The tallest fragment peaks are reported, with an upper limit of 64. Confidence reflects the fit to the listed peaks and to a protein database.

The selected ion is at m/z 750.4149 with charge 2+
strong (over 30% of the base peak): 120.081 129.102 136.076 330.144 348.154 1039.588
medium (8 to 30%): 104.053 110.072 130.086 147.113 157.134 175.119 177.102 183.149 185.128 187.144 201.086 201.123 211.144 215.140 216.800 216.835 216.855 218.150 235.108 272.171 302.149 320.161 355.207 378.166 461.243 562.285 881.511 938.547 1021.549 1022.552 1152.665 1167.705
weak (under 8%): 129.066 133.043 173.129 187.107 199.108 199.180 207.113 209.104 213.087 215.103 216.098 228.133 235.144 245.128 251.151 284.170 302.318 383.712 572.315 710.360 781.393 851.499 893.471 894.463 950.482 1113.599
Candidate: [+42.0106]-ASFLTGGTVVAVAHK
Est. probability: 99%
Mods: acetylation on the N-terminus | Calculated mass: 1498.8144 Da | Matched intensity: 58% | Cleavages seen: 8 of 14 | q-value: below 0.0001
Identified fragments: 110.072 immonium H; 120.081 immonium F; 129.102 y(1)-H2O; 130.086 y(1)-NH3; 147.113 y(1); 173.129 TV-CO internal; 187.144 LT-CO internal; 201.086 b(2); 201.123 TV internal; 207.113 SF-CO internal; 209.104 AH internal; 215.140 LT internal; 216.098 TGG internal; 235.108 SF internal; 284.170 y(2); 320.161 a(3); 330.144 b(3)-H2O; 348.154 b(3); 355.207 y(3); 461.243 b(4); 562.285 b(5); 881.511 y(9); 938.547 y(10); 1022.552 y(11)-NH3; 1039.588 y(11); 1152.665 y(12)

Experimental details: Organism of origin: Giardia duodenalis assemblage B. Experimental condition: strain: WBC6; material: trophozoites; genotype: wild type (untransfected); medium: modified TYI-S-33. Digestion of the proteins employed trypsin. The instrument was Q Exactive HF, and the fragmentation method was HCD.